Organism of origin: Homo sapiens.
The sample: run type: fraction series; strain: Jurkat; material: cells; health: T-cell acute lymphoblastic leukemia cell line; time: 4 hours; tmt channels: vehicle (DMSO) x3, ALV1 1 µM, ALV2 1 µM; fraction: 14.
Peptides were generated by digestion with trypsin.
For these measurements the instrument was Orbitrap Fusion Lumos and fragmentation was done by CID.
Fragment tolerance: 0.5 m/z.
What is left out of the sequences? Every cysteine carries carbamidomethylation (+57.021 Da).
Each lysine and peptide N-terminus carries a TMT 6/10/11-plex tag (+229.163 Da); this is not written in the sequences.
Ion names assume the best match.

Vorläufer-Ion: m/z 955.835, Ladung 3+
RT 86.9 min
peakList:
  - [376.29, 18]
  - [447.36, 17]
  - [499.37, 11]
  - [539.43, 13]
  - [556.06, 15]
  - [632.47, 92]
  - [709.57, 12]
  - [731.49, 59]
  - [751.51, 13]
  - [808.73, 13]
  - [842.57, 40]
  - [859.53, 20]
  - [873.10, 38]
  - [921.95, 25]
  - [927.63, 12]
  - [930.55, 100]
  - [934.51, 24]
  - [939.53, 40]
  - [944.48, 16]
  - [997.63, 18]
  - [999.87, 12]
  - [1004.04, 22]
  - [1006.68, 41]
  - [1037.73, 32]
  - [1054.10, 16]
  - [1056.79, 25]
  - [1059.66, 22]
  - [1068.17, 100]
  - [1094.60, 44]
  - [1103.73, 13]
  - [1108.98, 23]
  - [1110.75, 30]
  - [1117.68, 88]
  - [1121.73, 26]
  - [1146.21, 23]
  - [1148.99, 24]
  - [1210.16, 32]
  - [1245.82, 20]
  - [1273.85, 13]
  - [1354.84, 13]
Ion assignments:
mz,ion
376.29,y1
447.36,y2
632.47,y4
731.49,y5
859.53,y6
1006.68,y7
1121.73,y8
1148.99,y18++
997.63,b7
499.37,b7++
1110.75,b8
556.06,b8++
1273.85,b9
751.51,b11++
808.73,b12++
873.10,b13++
930.55,b14++
1004.04,b15++
1068.17,b16++
1117.68,b17++
1146.21,b18++
1210.16,b19++
842.57,y6-NH3
1103.73,y8-H2O
1245.82,b20++ or a9
Putative peptide: SRPENAIIYNNNEDFQVGQAK
Est. probability: 99%
PTMs: only the fixed ones
Molecular formula: C119[13C]8H199N33[15N]2O40
Calculated monoisotopic mass: 2864.4823 Da
Cleavages seen: 14 of 20
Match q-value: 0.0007
Source protein: Transketolase (TKT, P29401)
Location: 473-493
Species: Homo sapiens
Specificity: one end was not made by the enzyme
Stretches of unproven order: S1-P3, E4-I7